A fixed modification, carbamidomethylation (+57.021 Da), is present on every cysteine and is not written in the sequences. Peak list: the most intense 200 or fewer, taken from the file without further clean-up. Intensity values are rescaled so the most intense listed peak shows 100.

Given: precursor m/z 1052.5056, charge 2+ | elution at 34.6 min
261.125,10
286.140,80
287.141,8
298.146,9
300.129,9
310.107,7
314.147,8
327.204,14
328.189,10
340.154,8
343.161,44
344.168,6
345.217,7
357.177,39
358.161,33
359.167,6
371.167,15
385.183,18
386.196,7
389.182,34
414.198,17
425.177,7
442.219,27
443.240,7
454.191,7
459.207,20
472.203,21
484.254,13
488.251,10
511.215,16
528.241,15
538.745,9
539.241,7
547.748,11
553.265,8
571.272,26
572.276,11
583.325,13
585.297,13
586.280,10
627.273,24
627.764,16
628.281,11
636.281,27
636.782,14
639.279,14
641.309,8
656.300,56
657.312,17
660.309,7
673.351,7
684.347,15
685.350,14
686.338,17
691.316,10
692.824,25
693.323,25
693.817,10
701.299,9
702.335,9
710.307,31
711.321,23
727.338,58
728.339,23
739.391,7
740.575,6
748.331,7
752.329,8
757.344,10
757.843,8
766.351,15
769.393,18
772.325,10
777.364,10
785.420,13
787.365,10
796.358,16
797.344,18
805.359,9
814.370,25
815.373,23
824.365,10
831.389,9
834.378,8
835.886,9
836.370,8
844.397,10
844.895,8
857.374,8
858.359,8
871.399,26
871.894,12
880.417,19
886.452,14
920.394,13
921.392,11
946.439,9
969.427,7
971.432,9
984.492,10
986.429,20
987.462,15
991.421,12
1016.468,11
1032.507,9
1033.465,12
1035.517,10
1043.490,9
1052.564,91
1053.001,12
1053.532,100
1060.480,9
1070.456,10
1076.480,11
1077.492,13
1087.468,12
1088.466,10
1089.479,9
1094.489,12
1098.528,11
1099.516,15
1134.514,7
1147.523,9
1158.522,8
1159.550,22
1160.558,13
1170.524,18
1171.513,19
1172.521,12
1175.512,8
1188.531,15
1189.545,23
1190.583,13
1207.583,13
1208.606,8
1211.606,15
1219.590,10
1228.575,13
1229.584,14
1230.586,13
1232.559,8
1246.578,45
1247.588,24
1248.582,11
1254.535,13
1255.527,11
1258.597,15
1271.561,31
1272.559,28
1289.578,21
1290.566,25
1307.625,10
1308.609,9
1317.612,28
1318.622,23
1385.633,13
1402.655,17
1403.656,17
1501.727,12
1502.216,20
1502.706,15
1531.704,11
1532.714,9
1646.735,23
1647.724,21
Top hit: DVAAGNQASGDTTTLEDLNVL
Estimated probability: 99%
Also possible: n/a
Modifications: none
Calculated mass: 2102.9968 Da
Precursor error: -0.1 ppm
Explained intensity: 36%
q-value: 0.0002
Protein match: Acetyl-coenzyme A synthetase (acsA, Q1D984)
Position in protein: 630-650
Taxon: Myxococcus xanthus
Measured neutral mass: 2102.997 Da
Peak identities: y3+ (345.217), b3+ (286.140), b4+ (357.177), b5+ (414.198), b6+ (528.241), b7+ (656.300), b8+ (727.338), b9+ (814.370), b10+ (871.399), b11+ (986.429), b12+ (1087.468), b13+ (1188.531), b14+ (1289.578), b15+ (1402.655), b16+ (1531.704), b17+ (1646.735), y3-H2O+ (327.204), y3-NH3+ (328.189), y6-H2O+ (684.347), b6-NH3+ (511.215), b7-NH3+ (639.279), b8-NH3+ (710.307), b9-H2O+ (796.358), b9-NH3+ (797.344), b12-NH3+ (1070.456), b13-H2O+ (1170.524), b14-H2O+ (1271.561), b15-NH3+ (1385.633), precursor-H2O++ (1043.490), GNQ internal (300.129), NQA internal (314.147), LED-H2O internal (340.154), DLN internal (343.161), LED internal (358.161), AGNQ internal (371.167), TLED internal (459.207), EDLN internal (472.203), b3+ isotope (287.141), DLN internal isotope (344.168), LED internal isotope (359.167), b8+ isotope (728.339), b9+ isotope (815.373), b12+ isotope (1088.466), b14-H2O+ isotope (1272.559), b15+ isotope (1403.656), b16+ isotope (1532.714)

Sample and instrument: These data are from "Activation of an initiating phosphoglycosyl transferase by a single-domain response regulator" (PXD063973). Sample organism: Myxococcus xanthus DK 1622. Sample conditions: strain: DK1622 background; material: cells. The proteins were cleaved with trypsin. MS2 spectra: HCD, acquired on Orbitrap Exploris 480.